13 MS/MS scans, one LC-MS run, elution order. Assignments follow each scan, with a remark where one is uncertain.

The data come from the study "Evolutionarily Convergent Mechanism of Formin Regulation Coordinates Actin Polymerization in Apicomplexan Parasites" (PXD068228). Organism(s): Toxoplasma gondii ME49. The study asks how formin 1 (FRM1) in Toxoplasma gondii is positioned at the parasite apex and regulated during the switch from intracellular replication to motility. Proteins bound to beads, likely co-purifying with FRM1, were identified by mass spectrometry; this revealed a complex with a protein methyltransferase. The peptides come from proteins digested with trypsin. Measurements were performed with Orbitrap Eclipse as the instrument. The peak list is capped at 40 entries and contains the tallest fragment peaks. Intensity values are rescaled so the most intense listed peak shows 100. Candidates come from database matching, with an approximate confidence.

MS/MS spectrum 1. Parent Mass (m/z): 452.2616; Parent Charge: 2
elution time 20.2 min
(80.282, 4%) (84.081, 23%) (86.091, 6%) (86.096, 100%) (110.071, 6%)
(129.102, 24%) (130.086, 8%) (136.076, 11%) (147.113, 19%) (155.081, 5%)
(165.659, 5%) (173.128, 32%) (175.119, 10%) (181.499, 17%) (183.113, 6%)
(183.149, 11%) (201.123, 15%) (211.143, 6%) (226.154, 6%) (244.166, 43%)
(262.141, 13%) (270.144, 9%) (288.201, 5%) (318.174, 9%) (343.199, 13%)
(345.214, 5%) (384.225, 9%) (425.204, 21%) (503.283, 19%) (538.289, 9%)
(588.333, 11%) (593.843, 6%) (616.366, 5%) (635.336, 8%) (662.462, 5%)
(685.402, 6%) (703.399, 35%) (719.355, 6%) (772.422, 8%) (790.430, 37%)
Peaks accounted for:
147.113	y1 +K
244.166	y2 +P
345.214	y3 +T
503.283	y5 +TG
616.366	y6 +L
703.399	y7 +S
790.430	y8 +S
201.123	b2 +LS
129.102	y1-H2O
130.086	y1-NH3
226.154	y2-H2O
384.225	y4-H2O
343.199	y7-H2O²⁺
772.422	y8-H2O
183.113	b2-H2O
270.144	b3-H2O
173.128	a2
84.081	imm K-NH3
86.096	imm L/I
Top candidate: LSSLTGTPK
Chance of being right: 99%
Alternatives: none found
Molecular formula: C39H70N10O14
Explained intensity: 70%

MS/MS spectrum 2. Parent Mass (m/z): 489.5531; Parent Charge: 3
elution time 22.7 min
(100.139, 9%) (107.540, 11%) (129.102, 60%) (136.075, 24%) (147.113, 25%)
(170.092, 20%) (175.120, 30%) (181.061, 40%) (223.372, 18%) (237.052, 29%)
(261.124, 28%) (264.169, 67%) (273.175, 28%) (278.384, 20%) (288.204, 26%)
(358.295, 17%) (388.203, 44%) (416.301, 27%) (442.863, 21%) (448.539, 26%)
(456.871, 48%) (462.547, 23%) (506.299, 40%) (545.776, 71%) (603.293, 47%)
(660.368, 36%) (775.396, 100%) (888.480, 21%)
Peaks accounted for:
175.120	y1 +R
288.204	y2 +L
416.301	y3 +K
273.175	y4²⁺ +E
660.368	y5 +D
775.396	y6 +D
388.203	y6²⁺
888.480	y7 +I
545.776	y9²⁺ +DS
603.293	y10²⁺ +D
264.169	y4-H2O²⁺
Top candidate: NM[+15.9949]DDSIDDEKLR
Chance of being right: 99%
Alternatives: none found
Molecular formula: C57H95N17O26S
Explained intensity: 52%

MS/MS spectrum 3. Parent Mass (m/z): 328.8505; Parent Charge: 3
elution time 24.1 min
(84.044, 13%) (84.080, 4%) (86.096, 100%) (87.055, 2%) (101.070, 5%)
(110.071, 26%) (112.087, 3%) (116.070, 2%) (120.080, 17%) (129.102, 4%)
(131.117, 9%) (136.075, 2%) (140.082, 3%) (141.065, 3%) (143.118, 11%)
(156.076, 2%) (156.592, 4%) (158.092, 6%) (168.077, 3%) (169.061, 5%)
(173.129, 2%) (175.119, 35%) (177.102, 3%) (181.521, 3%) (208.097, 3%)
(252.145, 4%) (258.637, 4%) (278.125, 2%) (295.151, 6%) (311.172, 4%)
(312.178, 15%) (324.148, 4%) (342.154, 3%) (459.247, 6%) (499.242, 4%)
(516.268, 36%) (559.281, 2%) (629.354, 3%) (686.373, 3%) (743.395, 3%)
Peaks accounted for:
175.119	y1 +R
312.178	y2 +H
156.592	y2²⁺
459.247	y3 +F
516.268	y4 +G
258.637	y4²⁺
629.354	y5 +L
686.373	y6 +G
743.395	y7 +G
158.092	y1-NH3
295.151	y2-NH3
499.242	y4-NH3
342.154	internal-GFH
84.044	imm Q-NH3
86.096	imm L/I
101.070	imm Q
110.071	imm H
112.087	imm R-NH3
120.080	imm F
Top candidate: LQGGLGFHR
Chance of being right: 99%
Alternatives: none found
Molecular formula: C44H69N15O11
Explained intensity: 79%

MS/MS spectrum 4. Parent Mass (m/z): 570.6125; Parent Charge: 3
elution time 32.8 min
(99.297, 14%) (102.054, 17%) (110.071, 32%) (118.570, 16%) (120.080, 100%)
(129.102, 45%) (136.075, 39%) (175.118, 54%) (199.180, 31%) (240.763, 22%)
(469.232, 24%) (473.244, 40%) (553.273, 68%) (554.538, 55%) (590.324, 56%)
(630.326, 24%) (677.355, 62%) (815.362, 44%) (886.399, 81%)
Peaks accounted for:
175.118	y1 +R
590.324	y6
677.355	y7 +S
815.362	b9
886.399	b10 +A
102.054	imm E
120.080	imm F
Top candidate: AGASGREDAAFSGASSLR
Chance of being right: 90%
Alternatives: none found
Molecular formula: C69H112N24O27
Explained intensity: 50%

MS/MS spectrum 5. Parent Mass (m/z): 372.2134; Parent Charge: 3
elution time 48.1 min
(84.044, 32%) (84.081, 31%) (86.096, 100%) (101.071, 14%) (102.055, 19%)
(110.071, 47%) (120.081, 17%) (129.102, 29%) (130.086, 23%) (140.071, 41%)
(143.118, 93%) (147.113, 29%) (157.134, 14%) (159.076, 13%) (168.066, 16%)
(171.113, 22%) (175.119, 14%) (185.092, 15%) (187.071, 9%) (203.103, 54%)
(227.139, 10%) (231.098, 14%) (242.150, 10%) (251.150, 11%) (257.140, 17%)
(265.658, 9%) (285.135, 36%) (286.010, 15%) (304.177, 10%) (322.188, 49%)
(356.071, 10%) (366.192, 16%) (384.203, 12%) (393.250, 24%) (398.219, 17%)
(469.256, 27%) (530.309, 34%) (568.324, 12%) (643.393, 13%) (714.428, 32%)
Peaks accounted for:
147.113	y1 +K
393.250	y3 +FV
530.309	y4 +H
265.658	y4²⁺
643.393	y5 +I
714.428	y6 +A
231.098	b2 +TE
129.102	y1-H2O
130.086	y1-NH3
203.103	a2
143.118	internal-GI-CO
159.076	internal-EG-CO
171.113	internal-GI
187.071	internal-EG
242.150	internal-GIA
251.150	internal-IH
257.140	internal-HF-CO
285.135	internal-HF
322.188	internal-AIH
384.203	internal-HFV
398.219	internal-IHF
469.256	internal-AIHF
84.044	imm E-H2O
84.081	imm K-NH3
86.096	imm L/I
102.055	imm E
110.071	imm H
120.081	imm F
Top candidate: TEGIAIHFVK
Chance of being right: 99%
Alternatives: none found
Molecular formula: C52H83N13O14
Explained intensity: 82%

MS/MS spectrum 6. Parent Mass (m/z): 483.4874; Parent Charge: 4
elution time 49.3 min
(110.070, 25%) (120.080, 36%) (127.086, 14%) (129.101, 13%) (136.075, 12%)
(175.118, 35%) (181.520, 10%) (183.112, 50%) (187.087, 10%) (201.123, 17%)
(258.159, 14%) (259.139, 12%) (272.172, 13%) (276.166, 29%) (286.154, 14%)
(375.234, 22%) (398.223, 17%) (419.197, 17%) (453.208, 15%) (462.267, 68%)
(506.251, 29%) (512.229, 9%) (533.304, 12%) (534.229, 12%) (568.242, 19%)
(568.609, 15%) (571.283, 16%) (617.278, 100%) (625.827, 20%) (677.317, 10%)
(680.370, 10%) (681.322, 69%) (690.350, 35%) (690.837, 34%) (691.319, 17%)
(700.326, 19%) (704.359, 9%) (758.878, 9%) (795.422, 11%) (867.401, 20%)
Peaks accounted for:
175.118	y1 +R
276.166	y2 +T
375.234	y3 +V
462.267	y4 +S
533.304	y5 +A
680.370	y6 +F
625.827	y11²⁺
690.350	y12²⁺ +E
758.878	y13²⁺ +H
506.251	y13³⁺
258.159	y2-H2O
259.139	y2-NH3
534.229	b5-H2O
617.278	b11-H2O²⁺
201.123	a2
110.070	imm H
120.080	imm F
Top candidate: EVDAHEGLREDFASVTR
Chance of being right: 99%
Alternatives: none found
Molecular formula: C81H127N25O30
Explained intensity: 53%

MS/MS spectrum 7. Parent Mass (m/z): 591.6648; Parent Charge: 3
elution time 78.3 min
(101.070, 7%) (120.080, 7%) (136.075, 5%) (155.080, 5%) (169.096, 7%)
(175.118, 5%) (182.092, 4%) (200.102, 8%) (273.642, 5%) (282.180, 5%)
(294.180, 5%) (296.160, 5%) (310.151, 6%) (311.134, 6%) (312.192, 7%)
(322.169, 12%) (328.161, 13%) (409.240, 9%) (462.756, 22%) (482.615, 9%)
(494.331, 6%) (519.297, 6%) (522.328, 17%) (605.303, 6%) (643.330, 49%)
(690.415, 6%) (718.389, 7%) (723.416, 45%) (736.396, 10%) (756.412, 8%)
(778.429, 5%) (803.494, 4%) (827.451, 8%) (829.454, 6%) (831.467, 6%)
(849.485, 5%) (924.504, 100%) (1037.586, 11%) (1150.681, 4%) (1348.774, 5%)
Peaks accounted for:
175.118	y1 +R
273.642	y4²⁺ +HSF
643.330	y5 +P
322.169	y5²⁺
756.412	y6 +L
827.451	y7 +A
924.504	y8 +P
462.756	y8²⁺
1037.586	y9 +L
519.297	y9²⁺
1150.681	y10 +L
1348.774	y12 +PT
723.416	y13²⁺ +P
482.615	y13³⁺
200.102	b2 +QA
328.161	b3 +Q
736.396	b7
849.485	b8 +L
182.092	b2-H2O
310.151	b3-H2O
311.134	b3-NH3
605.303	b6-H2O
718.389	b7-H2O
831.467	b8-H2O
101.070	a1
169.096	internal-PA
282.180	internal-LPA
294.180	internal-PTL-H2O
296.160	internal-PPT
312.192	internal-PTL
522.328	internal-PPTLL
120.080	imm F
Top candidate: QAQPPTLLPALPHSFR
Chance of being right: 99%
Alternatives: none found
Molecular formula: C82H129N23O21
Explained intensity: 90%

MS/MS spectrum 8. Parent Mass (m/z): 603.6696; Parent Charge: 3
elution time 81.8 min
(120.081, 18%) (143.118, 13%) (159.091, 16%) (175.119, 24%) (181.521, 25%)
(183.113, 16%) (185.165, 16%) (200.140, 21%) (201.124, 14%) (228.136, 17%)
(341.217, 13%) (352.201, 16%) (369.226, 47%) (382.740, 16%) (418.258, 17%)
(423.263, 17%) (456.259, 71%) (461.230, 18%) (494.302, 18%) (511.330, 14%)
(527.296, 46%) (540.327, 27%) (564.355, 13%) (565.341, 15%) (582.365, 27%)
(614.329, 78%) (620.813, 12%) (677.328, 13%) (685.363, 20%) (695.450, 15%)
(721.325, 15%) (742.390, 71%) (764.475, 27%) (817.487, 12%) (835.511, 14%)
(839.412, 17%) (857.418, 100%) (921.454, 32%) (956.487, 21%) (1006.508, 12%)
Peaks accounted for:
175.119	y1 +R
369.226	y3 +PP
456.259	y4 +S
527.296	y5 +A
614.329	y6 +S
685.363	y7 +A
742.390	y8 +G
857.418	y9 +D
956.487	y10 +V
228.136	b2 +QV
341.217	b3 +L
511.330	b5 +VA
582.365	b6 +A
695.450	b7 +L
352.201	y3-NH3
839.412	y9-H2O
423.263	b4-NH3
494.302	b5-NH3
564.355	b6-H2O
565.341	b6-NH3
764.475	b8-H2O
835.511	b9-H2O
200.140	a2
183.113	internal-LS-H2O
201.124	internal-LS
Top candidate: QVLVAALSAVDGASASPPR
Chance of being right: 99%
Alternatives: none found
Molecular formula: C78H133N23O26
Explained intensity: 74%

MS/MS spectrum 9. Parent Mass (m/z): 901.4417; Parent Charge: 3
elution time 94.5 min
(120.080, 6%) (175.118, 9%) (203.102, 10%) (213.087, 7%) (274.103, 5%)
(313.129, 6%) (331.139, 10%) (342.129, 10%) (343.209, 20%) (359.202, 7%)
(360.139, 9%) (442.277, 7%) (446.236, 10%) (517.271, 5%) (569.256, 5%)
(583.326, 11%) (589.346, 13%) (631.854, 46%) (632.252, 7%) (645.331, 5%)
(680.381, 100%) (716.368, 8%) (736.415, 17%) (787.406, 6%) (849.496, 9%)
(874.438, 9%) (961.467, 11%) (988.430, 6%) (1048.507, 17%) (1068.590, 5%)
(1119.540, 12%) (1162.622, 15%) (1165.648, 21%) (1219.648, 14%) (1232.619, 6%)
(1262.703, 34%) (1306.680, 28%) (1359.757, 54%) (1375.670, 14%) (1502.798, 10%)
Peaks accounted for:
175.118	y1 +R
343.209	y3 +PA
442.277	y4 +V
589.346	y5 +F
736.415	y6 +F
849.496	y7 +L
1162.622	y10 +PSE
1219.648	y11 +G
1306.680	y12 +S
1502.798	y14 +PV
274.103	b3 +SDA
632.252	b7
988.430	b11
645.331	y12-NH3²⁺
569.256	internal-PSATPD
120.080	imm F
Top candidate: SDAAEASPSATPDPVSGPSELFFVPAR
Chance of being right: 90%
Alternatives: none found
Molecular formula: C119H180N30O42
Explained intensity: 29%

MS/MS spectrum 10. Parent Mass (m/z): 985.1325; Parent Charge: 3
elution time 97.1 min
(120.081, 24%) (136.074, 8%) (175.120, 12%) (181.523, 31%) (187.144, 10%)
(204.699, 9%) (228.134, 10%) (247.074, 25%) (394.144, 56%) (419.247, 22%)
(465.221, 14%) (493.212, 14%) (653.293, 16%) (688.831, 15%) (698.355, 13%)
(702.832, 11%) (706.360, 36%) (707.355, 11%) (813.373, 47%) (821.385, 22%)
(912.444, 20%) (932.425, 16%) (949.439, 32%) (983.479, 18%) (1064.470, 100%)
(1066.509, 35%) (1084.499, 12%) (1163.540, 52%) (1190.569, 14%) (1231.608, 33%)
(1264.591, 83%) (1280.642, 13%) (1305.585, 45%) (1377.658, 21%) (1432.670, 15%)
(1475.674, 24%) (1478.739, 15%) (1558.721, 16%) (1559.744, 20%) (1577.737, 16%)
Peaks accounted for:
175.120	y1 +R
419.247	y3 +ML
706.360	y6 +TAD
821.385	y7 +D
949.439	y8 +Q
1064.470	y9 +D
1163.540	y10 +V
1264.591	y11 +T
1377.658	y12 +I
1478.739	y13 +T
1280.642	y23²⁺
247.074	b2 +MD
394.144	b3 +F
493.212	b4 +V
1190.569	b10
1305.585	b11 +D
653.293	b11²⁺
702.832	b12²⁺ +V
1475.674	b13 +A
932.425	y8-NH3
1558.721	b14-H2O
465.221	a4
120.081	imm F
Top candidate: MDFVPERSEVDVATITVDQDTADMLR
Chance of being right: 99%
Alternatives: none found
Molecular formula: C124H201N33O46S2
Explained intensity: 68%

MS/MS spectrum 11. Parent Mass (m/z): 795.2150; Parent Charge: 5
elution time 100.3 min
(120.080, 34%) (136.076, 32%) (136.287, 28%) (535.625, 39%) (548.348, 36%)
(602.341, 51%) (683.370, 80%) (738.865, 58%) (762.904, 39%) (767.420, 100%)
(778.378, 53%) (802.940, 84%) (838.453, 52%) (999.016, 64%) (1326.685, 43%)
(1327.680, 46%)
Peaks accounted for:
1326.685	y12
762.904	y14²⁺ +VV
999.016	y19²⁺
548.348	b5
683.370	b12²⁺
767.420	b14²⁺ +PA
802.940	b15²⁺ +A
535.625	b15³⁺
838.453	b16²⁺ +A
120.080	imm F
136.076	imm Y
1327.680	y12 13C
Top candidate: HVLVVGEFHIAYPAAATAQGGNMLVVAEDPVSHSPIFK
Chance of being right: 60%
Alternatives: none found

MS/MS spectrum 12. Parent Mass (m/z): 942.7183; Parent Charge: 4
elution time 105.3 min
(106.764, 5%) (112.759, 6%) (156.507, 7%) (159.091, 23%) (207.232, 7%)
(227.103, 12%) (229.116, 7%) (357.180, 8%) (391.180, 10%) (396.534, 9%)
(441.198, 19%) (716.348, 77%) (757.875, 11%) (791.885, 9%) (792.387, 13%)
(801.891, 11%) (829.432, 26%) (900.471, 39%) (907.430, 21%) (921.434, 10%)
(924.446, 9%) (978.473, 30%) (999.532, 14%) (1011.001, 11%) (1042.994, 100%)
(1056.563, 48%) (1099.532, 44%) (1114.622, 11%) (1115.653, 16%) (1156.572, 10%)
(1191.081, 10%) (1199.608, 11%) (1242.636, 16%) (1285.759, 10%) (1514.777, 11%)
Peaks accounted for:
391.180	y3 +DEK
716.348	y6 +PEV
829.432	y7 +L
900.471	y8 +A
999.532	y9 +V
1056.563	y10 +G
1242.636	y11 +W
357.180	b4
921.434	b9
757.875	b14²⁺
907.430	b17²⁺ +SPD
978.473	b19²⁺ +AA
1042.994	b20²⁺ +E
1099.532	b21²⁺ +L
1199.608	b23²⁺ +LS
792.387	b15-H2O²⁺
1191.081	b23-NH3²⁺
227.103	internal-PE
229.116	internal-EV
441.198	internal-PEVD
159.091	imm W
Top candidate: GEAVLEQGHPHM[+15.9949]VLSPDAAELLSQWGVALPEVDEK
Chance of being right: 90%
Alternatives: none found
Molecular formula: C166H259N43O55S
Explained intensity: 81%

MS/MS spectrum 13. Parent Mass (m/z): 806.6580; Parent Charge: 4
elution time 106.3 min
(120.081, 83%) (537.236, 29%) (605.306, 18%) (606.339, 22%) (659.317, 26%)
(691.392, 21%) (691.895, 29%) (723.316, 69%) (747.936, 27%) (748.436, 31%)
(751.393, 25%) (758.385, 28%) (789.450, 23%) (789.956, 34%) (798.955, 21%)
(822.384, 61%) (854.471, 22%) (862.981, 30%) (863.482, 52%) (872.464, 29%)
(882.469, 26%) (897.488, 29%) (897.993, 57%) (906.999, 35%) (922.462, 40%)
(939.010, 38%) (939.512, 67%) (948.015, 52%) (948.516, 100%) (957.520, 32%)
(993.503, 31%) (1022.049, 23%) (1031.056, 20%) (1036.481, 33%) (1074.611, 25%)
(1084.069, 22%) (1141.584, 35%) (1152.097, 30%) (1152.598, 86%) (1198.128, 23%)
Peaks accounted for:
537.236	y4
723.316	y5 +W
822.384	y6 +V
1036.481	y8 +DV
751.393	b6
1074.611	b9 +LPL
606.339	b10²⁺ +H
691.392	b12²⁺ +LG
747.936	b13²⁺ +L
862.981	b15²⁺ +TE
1152.097	b20²⁺
659.317	y5-CH4SO
758.385	y6-CH4SO
789.450	b14-H2O²⁺
854.471	b15-NH3²⁺
897.488	b16-H2O²⁺
948.015	b17-H2O²⁺
948.516	b17-NH3²⁺
1022.049	b18-NH3²⁺
120.081	imm F
691.895	b12²⁺ 13C
748.436	b13²⁺ 13C
789.956	b14-H2O²⁺ 13C
863.482	b15²⁺ 13C
897.993	b16-H2O²⁺ 13C
Top candidate: RLYFGNLPLHLGLTESTFQDVVWNEM[+15.9949]K
Chance of being right: 90%
Alternatives: none found
Molecular formula: C148H223N37O42S
Explained intensity: 65%